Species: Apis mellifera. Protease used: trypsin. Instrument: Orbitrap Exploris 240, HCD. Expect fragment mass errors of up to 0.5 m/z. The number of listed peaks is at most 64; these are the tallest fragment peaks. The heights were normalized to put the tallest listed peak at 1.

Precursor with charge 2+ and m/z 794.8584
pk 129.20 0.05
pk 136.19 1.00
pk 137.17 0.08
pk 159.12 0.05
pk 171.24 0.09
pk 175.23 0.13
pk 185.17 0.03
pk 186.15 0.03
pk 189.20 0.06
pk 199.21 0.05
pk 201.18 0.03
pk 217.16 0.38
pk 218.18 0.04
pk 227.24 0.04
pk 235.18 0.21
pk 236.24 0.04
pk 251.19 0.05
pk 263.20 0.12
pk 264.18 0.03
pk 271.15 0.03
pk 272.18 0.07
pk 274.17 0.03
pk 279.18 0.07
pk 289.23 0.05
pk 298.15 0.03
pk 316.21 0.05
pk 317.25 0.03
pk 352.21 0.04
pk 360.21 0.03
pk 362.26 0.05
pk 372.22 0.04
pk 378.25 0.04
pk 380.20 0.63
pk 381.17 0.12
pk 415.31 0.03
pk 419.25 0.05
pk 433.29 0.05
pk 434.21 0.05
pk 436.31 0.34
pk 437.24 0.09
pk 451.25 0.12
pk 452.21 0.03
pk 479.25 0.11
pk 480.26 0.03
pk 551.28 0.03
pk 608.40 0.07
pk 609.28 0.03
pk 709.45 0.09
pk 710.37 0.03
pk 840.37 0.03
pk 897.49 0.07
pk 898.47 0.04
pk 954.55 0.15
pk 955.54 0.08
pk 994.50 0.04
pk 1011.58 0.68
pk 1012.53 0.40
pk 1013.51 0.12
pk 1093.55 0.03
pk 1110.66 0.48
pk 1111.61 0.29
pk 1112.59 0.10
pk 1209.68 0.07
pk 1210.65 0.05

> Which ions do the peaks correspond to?
175.23 y1 +R
289.23 y2 +N
436.31 y3 +F
551.28 y4 +D
608.40 y5 +G
709.45 y6 +T
840.37 y7 +M
897.49 y8 +G
954.55 y9 +G
1011.58 y10 +G
1110.66 y11 +V
1209.68 y12 +V
217.16 b2 +TD
380.20 b3 +Y
479.25 b4 +V
272.18 y2-NH3
419.25 y3-NH3
994.50 y10-NH3
1093.55 y11-NH3
199.21 b2-H2O
362.26 b3-H2O
189.20 a2
352.21 a3
451.25 a4
136.19 imm. Y
381.17 b3 M+1
437.24 y3 M+1
480.26 b4 M+1
609.28 y5 M+1
710.37 y6 M+1
898.47 y8 M+1
955.54 y9 M+1
1012.53 y10 M+1
1111.61 y11 M+1
1210.65 y12 M+1

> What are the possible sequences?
{"TDYVVGGGMTGDFNR": "99%"}